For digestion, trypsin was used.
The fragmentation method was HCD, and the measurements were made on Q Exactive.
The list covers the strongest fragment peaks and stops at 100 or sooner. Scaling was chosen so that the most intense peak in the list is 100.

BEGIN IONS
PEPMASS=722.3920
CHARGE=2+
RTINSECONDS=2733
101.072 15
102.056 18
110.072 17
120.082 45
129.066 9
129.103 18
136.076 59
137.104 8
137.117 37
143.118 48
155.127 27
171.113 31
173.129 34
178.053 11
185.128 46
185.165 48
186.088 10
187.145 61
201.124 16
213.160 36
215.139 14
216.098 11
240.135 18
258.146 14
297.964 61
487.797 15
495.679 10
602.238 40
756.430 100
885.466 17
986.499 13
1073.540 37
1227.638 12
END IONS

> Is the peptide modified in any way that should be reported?
Affirmative: a heavy SILAC label on R13.

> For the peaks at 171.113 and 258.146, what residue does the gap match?
Spacing 87.033 -> serine (S), residue mass 87.032.

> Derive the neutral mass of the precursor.
Neutral mass = 2 × (m/z − 1.00728) = 1442.769 Da.

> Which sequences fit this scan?
AVSISTEPPTYLR[Label:13C(6)15N(4)]
Match probability: 99%
Close rivals: none close

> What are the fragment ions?
102.056 -> immonium E, 136.076 -> immonium Y, 143.118 -> a2, 171.113 -> b2, 173.129 -> SI-CO internal, 185.128 -> y1, 201.124 -> SI internal, 240.135 -> b3-H2O, 258.146 -> b3, 756.430 -> y6, 885.466 -> y7, 986.499 -> y8, 1073.540 -> y9